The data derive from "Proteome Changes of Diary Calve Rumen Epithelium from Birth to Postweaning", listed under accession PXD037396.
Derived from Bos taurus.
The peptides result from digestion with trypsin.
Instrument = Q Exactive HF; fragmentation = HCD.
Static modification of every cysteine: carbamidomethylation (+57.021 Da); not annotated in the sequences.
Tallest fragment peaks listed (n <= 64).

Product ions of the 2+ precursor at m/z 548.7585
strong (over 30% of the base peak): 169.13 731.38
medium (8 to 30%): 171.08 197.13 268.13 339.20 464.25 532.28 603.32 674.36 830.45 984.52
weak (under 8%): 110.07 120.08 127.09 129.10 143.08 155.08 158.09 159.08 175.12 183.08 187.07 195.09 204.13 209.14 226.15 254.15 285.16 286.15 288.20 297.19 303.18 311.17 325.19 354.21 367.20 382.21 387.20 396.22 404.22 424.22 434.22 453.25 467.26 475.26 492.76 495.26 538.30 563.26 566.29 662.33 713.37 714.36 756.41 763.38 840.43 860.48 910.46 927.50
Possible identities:
1. GEFTVETEGK	highly likely, 90%
PTMs: none | Chemical formula: C47H73N11O19 | Error: -5.4 ppm | Backbone bonds with an ion: 6 of 9 | Precursor neutral mass: 1095.502 Da
Matched peaks:
ion	m/z
y2	204.13
y4	434.22
y5	563.26
y6	662.33
y7	763.38
y8	910.46
b2	187.07
y1-H2O	129.10
a2	159.08
imm(F)	120.08